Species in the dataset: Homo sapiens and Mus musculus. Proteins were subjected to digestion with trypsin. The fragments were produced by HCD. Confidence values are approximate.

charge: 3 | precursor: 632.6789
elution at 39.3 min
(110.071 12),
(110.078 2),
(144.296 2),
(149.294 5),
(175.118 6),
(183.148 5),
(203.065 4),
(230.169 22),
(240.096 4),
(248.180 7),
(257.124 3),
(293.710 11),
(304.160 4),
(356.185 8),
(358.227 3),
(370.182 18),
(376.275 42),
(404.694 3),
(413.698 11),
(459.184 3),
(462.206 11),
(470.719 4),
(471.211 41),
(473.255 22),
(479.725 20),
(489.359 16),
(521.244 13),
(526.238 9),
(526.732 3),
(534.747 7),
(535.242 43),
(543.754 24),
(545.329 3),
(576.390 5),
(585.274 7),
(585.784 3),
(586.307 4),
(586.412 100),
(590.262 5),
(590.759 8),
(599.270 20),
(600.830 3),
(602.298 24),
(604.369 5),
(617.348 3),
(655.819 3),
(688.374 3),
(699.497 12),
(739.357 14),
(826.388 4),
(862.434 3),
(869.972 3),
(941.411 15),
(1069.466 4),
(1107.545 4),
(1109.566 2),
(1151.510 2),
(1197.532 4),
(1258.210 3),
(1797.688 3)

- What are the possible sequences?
  (+229.16)-QDEHSDQQLPLK(+229.16) [0.99]

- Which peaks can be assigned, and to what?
  imm(H) 110.071, internal-SD 203.065, tag ion 230.169, internal-QQ 257.124, y3++ 293.710, b1 358.227, b4++ 370.182, y1 376.275, b5-H2O++ 404.694, b5++ 413.698, internal-SDQQ 459.184, b6-H2O++ 462.206, b6++ 471.211, b2 473.255, y2 489.359, b7-H2O++ 526.238, b7-NH3++ 526.732, b7++ 535.242, b3-NH3 585.274, y3 586.412, b8-H2O++ 590.262, b8-NH3++ 590.759, b8++ 599.270, b3 602.298, y4 699.497, b4 739.357, b5 826.388, b6 941.411, b7 1069.466, b8 1197.532

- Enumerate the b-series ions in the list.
  b1, b2, b3, b4, b5, b6, b7 and b8.

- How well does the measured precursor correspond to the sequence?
  m/z calculated: 632.6791. Resulting error: -0.3 ppm.